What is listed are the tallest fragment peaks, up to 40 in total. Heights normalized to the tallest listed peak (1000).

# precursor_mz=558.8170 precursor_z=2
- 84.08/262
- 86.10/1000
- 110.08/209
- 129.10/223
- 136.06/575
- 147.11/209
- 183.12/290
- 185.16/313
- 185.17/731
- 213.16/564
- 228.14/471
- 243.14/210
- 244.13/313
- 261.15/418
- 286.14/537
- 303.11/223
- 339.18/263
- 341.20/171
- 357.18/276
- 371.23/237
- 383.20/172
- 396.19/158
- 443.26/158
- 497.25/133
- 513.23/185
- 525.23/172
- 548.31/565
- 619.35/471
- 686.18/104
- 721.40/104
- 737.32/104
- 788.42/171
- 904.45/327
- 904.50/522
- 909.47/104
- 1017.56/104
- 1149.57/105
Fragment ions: 147.11 y1, 261.15 y2, 548.31 y5, 619.35 y6, 1017.56 y10, 213.16 b2, 129.10 y1-H2O, 244.13 y2-NH3, 443.26 y4-H2O, 357.18 int(GDIA), 86.10 Imm-L/I
Best candidate: VLGDIASSLNK
Match probability: 0.99
Also possible: none found
Calculated monoisotopic mass: 1115.6186 Da
Precursor mass error: +0.7 ppm
Share of listed intensity explained: 39%
Cleavages seen: 6 of 10
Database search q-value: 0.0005
Measured neutral mass: 1115.619 Da

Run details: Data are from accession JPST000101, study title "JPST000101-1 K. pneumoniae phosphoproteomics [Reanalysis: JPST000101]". Origin (species): Klebsiella pneumoniae. The sample: extract: phosphopeptide enrichment. Proteolytic enzyme: trypsin. The experiment used TripleTOF 5600 as its mass spectrometer.